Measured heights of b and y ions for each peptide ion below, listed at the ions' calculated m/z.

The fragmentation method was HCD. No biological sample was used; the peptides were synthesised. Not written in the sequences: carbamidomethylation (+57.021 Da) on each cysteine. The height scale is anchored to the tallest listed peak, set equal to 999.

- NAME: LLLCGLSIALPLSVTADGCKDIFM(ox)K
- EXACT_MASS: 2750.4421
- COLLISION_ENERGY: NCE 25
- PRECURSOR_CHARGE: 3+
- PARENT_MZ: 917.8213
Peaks
MZ = 147.113, h = 110, annotation = y(1)+
MZ = 227.175, h = 745, annotation = b(2)+
MZ = 340.259, h = 248, annotation = b(3)+
MZ = 500.290, h = 143, annotation = b(4)+
MZ = 557.312, h = 232, annotation = b(5)+
MZ = 670.396, h = 239, annotation = b(6)+
MZ = 757.428, h = 176, annotation = b(7)+
MZ = 849.415, h = 510, annotation = y(15)++
MZ = 905.958, h = 290, annotation = y(16)++
MZ = 941.476, h = 999, annotation = y(17)++
MZ = 998.018, h = 347, annotation = y(18)++
MZ = 1041.534, h = 857, annotation = y(19)++
MZ = 1126.587, h = 517, annotation = y(21)++
MZ = 1206.602, h = 572, annotation = y(22)++
MZ = 1263.144, h = 361, annotation = y(23)++

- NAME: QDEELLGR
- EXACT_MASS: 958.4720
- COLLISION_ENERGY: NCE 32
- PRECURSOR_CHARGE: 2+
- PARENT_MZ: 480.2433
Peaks
MZ = 175.119, h = 574, annotation = y(1)+
MZ = 229.658, h = 14, annotation = y(4)++
MZ = 232.140, h = 999, annotation = y(2)+
MZ = 244.093, h = 171, annotation = b(2)+
MZ = 294.179, h = 16, annotation = y(5)++
MZ = 345.224, h = 969, annotation = y(3)+
MZ = 373.135, h = 34, annotation = b(3)+
MZ = 458.309, h = 843, annotation = y(4)+
MZ = 502.178, h = 20, annotation = b(4)+
MZ = 587.351, h = 502, annotation = y(5)+
MZ = 716.394, h = 538, annotation = y(6)+
MZ = 831.421, h = 280, annotation = y(7)+

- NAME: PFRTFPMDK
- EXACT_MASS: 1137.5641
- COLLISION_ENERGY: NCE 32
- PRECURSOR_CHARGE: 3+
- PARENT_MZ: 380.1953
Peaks
MZ = 147.113, h = 928, annotation = y(1)+
MZ = 201.118, h = 55, annotation = b(3)++
MZ = 245.128, h = 58, annotation = b(2)+
MZ = 245.620, h = 178, annotation = y(4)++
MZ = 251.642, h = 135, annotation = b(4)++
MZ = 262.140, h = 999, annotation = y(2)+
MZ = 325.176, h = 368, annotation = b(5)++
MZ = 373.703, h = 271, annotation = b(6)++
MZ = 393.180, h = 402, annotation = y(3)+
MZ = 401.230, h = 256, annotation = b(3)+
MZ = 447.729, h = 76, annotation = y(7)++
MZ = 490.233, h = 500, annotation = y(4)+
MZ = 502.277, h = 195, annotation = b(4)+
MZ = 521.263, h = 340, annotation = y(8)++
MZ = 637.301, h = 25, annotation = y(5)+
MZ = 649.346, h = 657, annotation = b(5)+
MZ = 738.349, h = 29, annotation = y(6)+
MZ = 877.439, h = 35, annotation = b(7)+

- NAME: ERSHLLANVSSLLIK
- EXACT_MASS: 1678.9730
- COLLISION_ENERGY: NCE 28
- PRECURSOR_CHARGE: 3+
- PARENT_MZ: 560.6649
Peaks
MZ = 147.113, h = 159, annotation = y(1)+
MZ = 255.625, h = 162, annotation = b(4)++
MZ = 260.197, h = 113, annotation = y(2)+
MZ = 286.151, h = 10, annotation = b(2)+
MZ = 312.167, h = 881, annotation = b(5)++
MZ = 330.718, h = 8, annotation = y(6)++
MZ = 368.709, h = 999, annotation = b(6)++
MZ = 373.183, h = 7, annotation = b(3)+
MZ = 373.281, h = 57, annotation = y(3)+
MZ = 380.252, h = 18, annotation = y(7)++
MZ = 404.227, h = 788, annotation = b(7)++
MZ = 437.274, h = 21, annotation = y(8)++
MZ = 461.249, h = 924, annotation = b(8)++
MZ = 472.792, h = 15, annotation = y(9)++
MZ = 486.365, h = 31, annotation = y(4)+
MZ = 510.242, h = 743, annotation = b(4)+
MZ = 510.783, h = 406, annotation = b(9)++
MZ = 529.334, h = 25, annotation = y(10)++
MZ = 554.299, h = 102, annotation = b(10)++
MZ = 573.397, h = 130, annotation = y(5)+
MZ = 585.876, h = 19, annotation = y(11)++
MZ = 597.815, h = 91, annotation = b(11)++
MZ = 623.326, h = 528, annotation = b(5)+
MZ = 654.357, h = 114, annotation = b(12)++
MZ = 660.429, h = 705, annotation = y(6)+
MZ = 710.899, h = 108, annotation = b(13)++
MZ = 736.410, h = 108, annotation = b(6)+
MZ = 759.497, h = 206, annotation = y(7)+
MZ = 767.441, h = 14, annotation = b(14)++
MZ = 807.447, h = 88, annotation = b(7)+
MZ = 873.540, h = 388, annotation = y(8)+
MZ = 921.490, h = 77, annotation = b(8)+
MZ = 944.578, h = 480, annotation = y(9)+
MZ = 1020.559, h = 6, annotation = b(9)+
MZ = 1057.662, h = 110, annotation = y(10)+
MZ = 1170.746, h = 6, annotation = y(11)+
MZ = 1307.707, h = 7, annotation = b(12)+
MZ = 1420.791, h = 5, annotation = b(13)+

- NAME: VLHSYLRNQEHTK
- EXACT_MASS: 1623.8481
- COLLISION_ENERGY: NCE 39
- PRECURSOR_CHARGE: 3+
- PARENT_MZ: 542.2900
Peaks
MZ = 147.113, h = 509, annotation = y(1)+
MZ = 213.160, h = 150, annotation = b(2)+
MZ = 248.160, h = 612, annotation = y(2)+
MZ = 350.219, h = 220, annotation = b(3)+
MZ = 385.219, h = 185, annotation = y(3)+
MZ = 594.810, h = 196, annotation = y(9)++
MZ = 638.326, h = 999, annotation = y(10)++
MZ = 689.355, h = 278, annotation = b(11)++
MZ = 706.855, h = 604, annotation = y(11)++
MZ = 763.397, h = 179, annotation = y(12)++

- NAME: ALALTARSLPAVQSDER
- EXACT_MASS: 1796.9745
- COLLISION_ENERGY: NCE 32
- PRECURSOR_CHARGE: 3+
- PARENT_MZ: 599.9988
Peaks
MZ = 175.119, h = 48, annotation = y(1)+
MZ = 185.128, h = 298, annotation = b(2)+
MZ = 256.166, h = 164, annotation = b(3)+
MZ = 304.162, h = 272, annotation = y(2)+
MZ = 317.643, h = 6, annotation = y(5)++
MZ = 367.177, h = 6, annotation = y(6)++
MZ = 369.250, h = 7, annotation = b(4)+
MZ = 392.737, h = 9, annotation = b(8)++
MZ = 419.188, h = 23, annotation = y(3)+
MZ = 449.279, h = 6, annotation = b(9)++
MZ = 451.222, h = 155, annotation = y(8)++
MZ = 497.806, h = 19, annotation = b(10)++
MZ = 506.221, h = 109, annotation = y(4)+
MZ = 629.331, h = 18, annotation = y(11)++
MZ = 634.279, h = 204, annotation = y(5)+
MZ = 664.849, h = 81, annotation = y(12)++
MZ = 715.373, h = 380, annotation = y(13)++
MZ = 733.348, h = 116, annotation = y(6)+
MZ = 771.915, h = 308, annotation = y(14)++
MZ = 784.468, h = 73, annotation = b(8)+
MZ = 804.385, h = 87, annotation = y(7)+
MZ = 807.434, h = 999, annotation = y(15)++
MZ = 863.976, h = 24, annotation = y(16)++
MZ = 897.552, h = 182, annotation = b(9)+
MZ = 901.437, h = 286, annotation = y(8)+
MZ = 1065.641, h = 72, annotation = b(11)+
MZ = 1164.710, h = 21, annotation = b(12)+

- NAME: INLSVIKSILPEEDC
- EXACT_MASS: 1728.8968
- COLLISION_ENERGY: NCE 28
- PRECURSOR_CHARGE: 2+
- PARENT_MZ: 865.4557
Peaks
MZ = 179.048, h = 303, annotation = y(1)+
MZ = 228.134, h = 286, annotation = b(2)+
MZ = 294.075, h = 230, annotation = y(2)+
MZ = 341.218, h = 78, annotation = b(3)+
MZ = 423.118, h = 69, annotation = y(3)+
MZ = 428.250, h = 41, annotation = b(4)+
MZ = 527.319, h = 133, annotation = b(5)+
MZ = 552.161, h = 25, annotation = y(4)+
MZ = 640.403, h = 75, annotation = b(6)+
MZ = 649.213, h = 999, annotation = y(5)+
MZ = 762.297, h = 179, annotation = y(6)+
MZ = 768.498, h = 22, annotation = b(7)+
MZ = 855.530, h = 86, annotation = b(8)+
MZ = 962.414, h = 7, annotation = y(8)+
MZ = 968.614, h = 106, annotation = b(9)+
MZ = 1081.698, h = 236, annotation = b(10)+
MZ = 1090.509, h = 70, annotation = y(9)+
MZ = 1203.593, h = 79, annotation = y(10)+
MZ = 1302.661, h = 27, annotation = y(11)+
MZ = 1307.793, h = 14, annotation = b(12)+
MZ = 1389.693, h = 50, annotation = y(12)+
MZ = 1436.836, h = 20, annotation = b(13)+
MZ = 1502.777, h = 15, annotation = y(13)+
MZ = 1551.863, h = 22, annotation = b(14)+

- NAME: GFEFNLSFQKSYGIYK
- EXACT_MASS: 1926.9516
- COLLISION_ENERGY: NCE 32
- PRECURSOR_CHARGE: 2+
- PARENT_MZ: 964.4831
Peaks
MZ = 147.113, h = 362, annotation = y(1)+
MZ = 205.097, h = 922, annotation = b(2)+
MZ = 310.176, h = 981, annotation = y(2)+
MZ = 334.140, h = 630, annotation = b(3)+
MZ = 423.260, h = 93, annotation = y(3)+
MZ = 480.282, h = 378, annotation = y(4)+
MZ = 481.208, h = 100, annotation = b(4)+
MZ = 595.251, h = 100, annotation = b(5)+
MZ = 610.819, h = 88, annotation = y(10)++
MZ = 643.345, h = 293, annotation = y(5)+
MZ = 667.361, h = 114, annotation = y(11)++
MZ = 708.335, h = 186, annotation = b(6)+
MZ = 724.383, h = 169, annotation = y(12)++
MZ = 730.377, h = 643, annotation = y(6)+
MZ = 753.357, h = 17, annotation = b(13)++
MZ = 795.367, h = 60, annotation = b(7)+
MZ = 797.917, h = 311, annotation = y(13)++
MZ = 858.472, h = 393, annotation = y(7)+
MZ = 862.438, h = 164, annotation = y(14)++
MZ = 891.430, h = 18, annotation = b(15)++
MZ = 935.972, h = 31, annotation = y(15)++
MZ = 942.436, h = 42, annotation = b(8)+
MZ = 986.531, h = 238, annotation = y(8)+
MZ = 1070.494, h = 35, annotation = b(9)+
MZ = 1133.599, h = 400, annotation = y(9)+
MZ = 1198.589, h = 14, annotation = b(10)+
MZ = 1220.631, h = 999, annotation = y(10)+
MZ = 1285.621, h = 78, annotation = b(11)+
MZ = 1333.715, h = 361, annotation = y(11)+
MZ = 1447.758, h = 310, annotation = y(12)+
MZ = 1505.706, h = 80, annotation = b(13)+
MZ = 1594.826, h = 130, annotation = y(13)+
MZ = 1618.790, h = 80, annotation = b(14)+
MZ = 1723.869, h = 31, annotation = y(14)+
MZ = 1781.853, h = 11, annotation = b(15)+

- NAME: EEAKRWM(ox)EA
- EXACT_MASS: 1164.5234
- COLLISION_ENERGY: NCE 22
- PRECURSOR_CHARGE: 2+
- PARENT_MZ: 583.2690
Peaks
MZ = 219.098, h = 33, annotation = y(2)+
MZ = 259.092, h = 116, annotation = b(2)+
MZ = 330.130, h = 48, annotation = b(3)+
MZ = 366.133, h = 68, annotation = y(3)+
MZ = 418.708, h = 54, annotation = y(6)++
MZ = 454.226, h = 999, annotation = y(7)++
MZ = 474.224, h = 169, annotation = b(7)++
MZ = 518.748, h = 279, annotation = y(8)++
MZ = 538.745, h = 497, annotation = b(8)++
MZ = 552.212, h = 53, annotation = y(4)+
MZ = 614.326, h = 87, annotation = b(5)+
MZ = 708.313, h = 153, annotation = y(5)+
MZ = 836.408, h = 82, annotation = y(6)+
MZ = 907.445, h = 158, annotation = y(7)+
MZ = 947.440, h = 56, annotation = b(7)+